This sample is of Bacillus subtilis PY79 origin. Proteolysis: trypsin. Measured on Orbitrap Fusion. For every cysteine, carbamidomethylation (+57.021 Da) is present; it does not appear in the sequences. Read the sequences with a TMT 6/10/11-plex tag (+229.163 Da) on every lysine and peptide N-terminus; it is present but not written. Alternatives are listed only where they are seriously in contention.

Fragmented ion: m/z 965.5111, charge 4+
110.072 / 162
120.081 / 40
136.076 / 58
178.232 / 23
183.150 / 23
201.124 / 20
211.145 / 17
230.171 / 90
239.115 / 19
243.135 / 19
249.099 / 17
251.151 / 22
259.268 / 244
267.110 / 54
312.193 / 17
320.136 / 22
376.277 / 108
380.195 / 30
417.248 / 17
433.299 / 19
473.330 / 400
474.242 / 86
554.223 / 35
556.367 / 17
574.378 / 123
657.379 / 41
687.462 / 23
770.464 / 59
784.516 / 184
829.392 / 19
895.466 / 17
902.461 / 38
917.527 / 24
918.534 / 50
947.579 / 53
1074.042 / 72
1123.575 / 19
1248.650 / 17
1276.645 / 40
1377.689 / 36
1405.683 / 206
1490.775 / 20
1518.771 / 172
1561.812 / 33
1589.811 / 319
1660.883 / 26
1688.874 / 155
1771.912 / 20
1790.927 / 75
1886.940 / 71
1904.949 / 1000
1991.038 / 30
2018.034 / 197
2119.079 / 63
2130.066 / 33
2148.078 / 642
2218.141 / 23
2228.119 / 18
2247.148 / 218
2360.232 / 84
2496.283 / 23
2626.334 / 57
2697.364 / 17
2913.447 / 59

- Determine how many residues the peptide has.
  It contains 30 residues.

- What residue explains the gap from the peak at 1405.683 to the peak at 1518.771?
  Spacing 113.088 -> leucine or isoleucine (L/I), residue mass 113.084.

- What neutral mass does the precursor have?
  Neutral mass = 4 × (m/z − 1.00728) = 3858.015 Da.

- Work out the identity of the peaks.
  immonium H = 110.072 | immonium Y = 136.076 | int. PL-CO = 183.150 | int. VT = 201.124 | int. PL = 211.145 | tag ion = 230.171 | int. HE-CO = 239.115 | int. EL = 243.135 | int. HE-H2O = 249.099 | int. IH = 251.151 | int. HE = 267.110 | int. PIT = 312.193 | y(1) = 376.277 | b(4)^2+ = 380.195 | y(2) = 473.330 | b(2) = 474.242 | y(3)-H2O = 556.367 | y(3) = 574.378 | y(4) = 687.462 | y(5) = 784.516 | b(5)-NH3 = 829.392 | b(14)^2+ = 895.466 | y(6) = 947.579 | b(17)^2+ = 1074.042 | b(18)^2+ = 1123.575 | b(20)^2+ = 1248.650 | b(9) = 1276.645 | a(10) = 1377.689 | b(10) = 1405.683 | a(11) = 1490.775 | b(11) = 1518.771 | a(12) = 1561.812 | b(12) = 1589.811 | a(13) = 1660.883 | b(13) = 1688.874 | b(14)-H2O = 1771.912 | b(15)-H2O = 1886.940 | b(15) = 1904.949 | b(16) = 2018.034 | b(17)-NH3 = 2130.066 | b(18)-H2O = 2228.119 | b(20) = 2496.283

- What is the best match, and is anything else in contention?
  EDERSPLGYELAVTDIEVIHEATDYPITPK (0.99)
Likely also present: LADGAIFYAVDDDANFSLM(+15.99)SDLER, charge 3, m/z 965.13; its peaks: y(3) = 417.248 | b(5) = 657.379 | b(6) = 770.464 | b(7) = 917.527